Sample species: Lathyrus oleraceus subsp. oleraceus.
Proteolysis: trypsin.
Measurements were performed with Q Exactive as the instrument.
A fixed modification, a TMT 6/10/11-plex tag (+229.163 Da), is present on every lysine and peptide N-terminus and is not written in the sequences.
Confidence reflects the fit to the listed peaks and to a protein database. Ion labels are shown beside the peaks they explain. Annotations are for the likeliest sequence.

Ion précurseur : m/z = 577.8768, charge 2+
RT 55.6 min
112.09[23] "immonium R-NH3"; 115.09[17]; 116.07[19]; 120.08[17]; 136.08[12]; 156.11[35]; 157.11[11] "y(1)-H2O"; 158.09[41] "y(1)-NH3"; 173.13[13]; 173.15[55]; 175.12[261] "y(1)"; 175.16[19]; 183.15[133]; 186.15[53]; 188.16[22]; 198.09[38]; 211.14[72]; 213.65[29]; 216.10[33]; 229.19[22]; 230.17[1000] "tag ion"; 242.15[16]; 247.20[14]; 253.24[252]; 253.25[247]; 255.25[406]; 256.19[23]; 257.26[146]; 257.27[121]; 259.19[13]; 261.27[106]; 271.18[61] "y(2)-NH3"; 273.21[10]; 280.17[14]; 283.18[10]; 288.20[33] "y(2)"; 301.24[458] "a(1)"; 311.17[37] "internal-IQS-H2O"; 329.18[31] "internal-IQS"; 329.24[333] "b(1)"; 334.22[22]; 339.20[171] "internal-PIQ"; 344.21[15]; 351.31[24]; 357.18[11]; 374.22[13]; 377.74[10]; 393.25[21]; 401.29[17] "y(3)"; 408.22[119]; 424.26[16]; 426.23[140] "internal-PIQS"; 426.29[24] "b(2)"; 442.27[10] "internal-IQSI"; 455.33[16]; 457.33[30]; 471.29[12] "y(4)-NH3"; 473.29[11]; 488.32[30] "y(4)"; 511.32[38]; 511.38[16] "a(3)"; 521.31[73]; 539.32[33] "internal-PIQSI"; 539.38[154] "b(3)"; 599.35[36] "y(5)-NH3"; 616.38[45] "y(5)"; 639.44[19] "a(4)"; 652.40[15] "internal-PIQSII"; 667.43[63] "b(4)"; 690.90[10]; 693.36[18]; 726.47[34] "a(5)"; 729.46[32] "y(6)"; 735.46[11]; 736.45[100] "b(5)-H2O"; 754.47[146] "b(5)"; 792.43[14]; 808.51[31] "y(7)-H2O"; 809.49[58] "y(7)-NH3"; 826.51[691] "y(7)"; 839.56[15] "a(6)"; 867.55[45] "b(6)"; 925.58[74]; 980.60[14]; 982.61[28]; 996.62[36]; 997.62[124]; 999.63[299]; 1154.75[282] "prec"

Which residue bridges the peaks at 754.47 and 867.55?
A gap of 113.08 fits leucine or isoleucine (L/I), residue mass 113.08.

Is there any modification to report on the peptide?
Modifications to report: none.

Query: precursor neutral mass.
That works out to 1153.739 Da: (m/z − 1.00728) × 2.

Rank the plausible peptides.
VPIQSIIR (confident)